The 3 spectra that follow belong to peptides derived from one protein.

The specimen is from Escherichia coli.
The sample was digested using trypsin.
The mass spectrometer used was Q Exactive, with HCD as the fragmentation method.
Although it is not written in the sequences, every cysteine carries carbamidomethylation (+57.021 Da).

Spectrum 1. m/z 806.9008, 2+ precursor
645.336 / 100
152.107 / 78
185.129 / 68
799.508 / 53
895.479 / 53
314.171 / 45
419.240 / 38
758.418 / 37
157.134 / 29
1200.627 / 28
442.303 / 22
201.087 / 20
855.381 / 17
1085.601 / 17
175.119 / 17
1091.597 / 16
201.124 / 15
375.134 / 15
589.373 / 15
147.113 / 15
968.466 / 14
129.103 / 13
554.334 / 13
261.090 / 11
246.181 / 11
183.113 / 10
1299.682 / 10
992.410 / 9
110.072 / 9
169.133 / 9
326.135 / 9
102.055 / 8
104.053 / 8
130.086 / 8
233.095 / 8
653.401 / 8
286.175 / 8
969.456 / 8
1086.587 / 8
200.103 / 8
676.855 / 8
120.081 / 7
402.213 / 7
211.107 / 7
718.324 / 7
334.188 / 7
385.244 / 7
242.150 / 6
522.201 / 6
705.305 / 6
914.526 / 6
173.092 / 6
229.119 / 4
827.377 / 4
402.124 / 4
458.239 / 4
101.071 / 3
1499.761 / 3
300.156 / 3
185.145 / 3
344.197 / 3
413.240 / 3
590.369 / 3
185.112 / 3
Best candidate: MENFK[Crotonyl]HLPEPFR (very strong, 99%)
Identified fragments: y1 (175.119); y3 (419.240); y5 (645.336); y6 (758.418); y7 (895.479); y8 (1091.597); y10^2 (676.855); b2 (261.090); b3 (375.134); b4 (522.201); b5 (718.324); b6 (855.381); b7 (968.466); y3-NH3 (402.213); a2 (233.095); internal NFK[Crotonyl] (458.239); imm(E) (102.055); imm(M) (104.053); imm(H) (110.072); imm(F) (120.081)

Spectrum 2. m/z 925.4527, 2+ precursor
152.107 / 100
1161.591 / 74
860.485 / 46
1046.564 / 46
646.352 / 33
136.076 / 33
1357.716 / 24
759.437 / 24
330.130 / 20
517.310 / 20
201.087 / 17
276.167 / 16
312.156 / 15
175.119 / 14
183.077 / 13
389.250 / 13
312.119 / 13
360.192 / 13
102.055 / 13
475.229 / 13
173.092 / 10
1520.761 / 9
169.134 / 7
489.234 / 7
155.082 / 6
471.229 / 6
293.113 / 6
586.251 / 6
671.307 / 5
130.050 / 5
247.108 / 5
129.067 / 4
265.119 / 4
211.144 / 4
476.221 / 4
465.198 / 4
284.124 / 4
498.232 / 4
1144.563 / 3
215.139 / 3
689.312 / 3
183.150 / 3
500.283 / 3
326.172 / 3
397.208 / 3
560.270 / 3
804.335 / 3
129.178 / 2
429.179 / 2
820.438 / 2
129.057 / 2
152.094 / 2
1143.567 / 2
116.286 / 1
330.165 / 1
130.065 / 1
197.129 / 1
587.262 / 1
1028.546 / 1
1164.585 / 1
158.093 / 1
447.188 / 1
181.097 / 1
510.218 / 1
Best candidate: EAEYK[Crotonyl]DWTIEQITR (very strong, 99%)
Identified fragments: y1 (175.119); y2 (276.167); y3 (389.250); y4 (517.310); y5 (646.352); y6 (759.437); y7 (860.485); y8 (1046.564); y9 (1161.591); y10 (1357.716); b2 (201.087); b3 (330.130); b5 (689.312); b6 (804.335); y1-NH3 (158.093); y4-NH3 (500.283); y8-H2O (1028.546); y9-NH3 (1144.563); b2-H2O (183.077); b3-H2O (312.119); b5-H2O (671.307); a1 (102.055); a2 (173.092); internal TI-H2O (197.129); internal TI (215.139); internal EY-CO (265.119); internal EY (293.113); internal K[Crotonyl]D (312.156); internal YK[Crotonyl] (360.192); internal EYK[Crotonyl] (489.234); internal K[Crotonyl]DW (498.232); internal AEYK[Crotonyl] (560.270); imm(Y) (136.076)

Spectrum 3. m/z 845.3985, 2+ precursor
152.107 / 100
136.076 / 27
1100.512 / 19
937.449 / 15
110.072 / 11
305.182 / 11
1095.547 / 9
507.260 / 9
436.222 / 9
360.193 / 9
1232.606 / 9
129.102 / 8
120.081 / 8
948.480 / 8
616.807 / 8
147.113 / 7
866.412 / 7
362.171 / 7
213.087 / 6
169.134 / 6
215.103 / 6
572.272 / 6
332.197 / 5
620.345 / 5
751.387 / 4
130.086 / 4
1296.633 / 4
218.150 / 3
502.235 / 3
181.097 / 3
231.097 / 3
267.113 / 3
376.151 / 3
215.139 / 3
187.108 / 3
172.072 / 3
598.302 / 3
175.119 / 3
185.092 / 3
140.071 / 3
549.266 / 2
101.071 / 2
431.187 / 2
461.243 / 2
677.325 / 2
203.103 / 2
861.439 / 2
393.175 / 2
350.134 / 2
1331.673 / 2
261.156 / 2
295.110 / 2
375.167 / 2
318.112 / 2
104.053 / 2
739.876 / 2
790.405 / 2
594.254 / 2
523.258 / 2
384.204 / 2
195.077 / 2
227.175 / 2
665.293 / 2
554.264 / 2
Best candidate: ETYK[Crotonyl]YADMLAMSAK (very strong, 99%)
Identified fragments: y1 (147.113); y2 (218.150); y3 (305.182); y4 (436.222); y5 (507.260); y6 (620.345); y7 (751.387); y8 (866.412); y9 (937.449); y10 (1100.512); y11 (1296.633); b2 (231.097); y1-H2O (129.102); y1-NH3 (130.086); b2-H2O (213.087); b3-H2O (376.151); b4-H2O (572.272); a2 (203.103); internal ADM (318.112); internal YAD (350.134); internal TYK[Crotonyl] (461.243); internal YK[Crotonyl]Y (523.258); imm(M) (104.053); imm(Y) (136.076)

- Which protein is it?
  Tryptophanase (tnaA, Q8XB34).

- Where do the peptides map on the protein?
  MENFKHLPEPFR (1-12), EAEYKDWTIEQITR (242-255), ETYKYADMLAMSAK (256-269).

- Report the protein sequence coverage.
  The protein has 471 residues and they cover 40 of them (8%).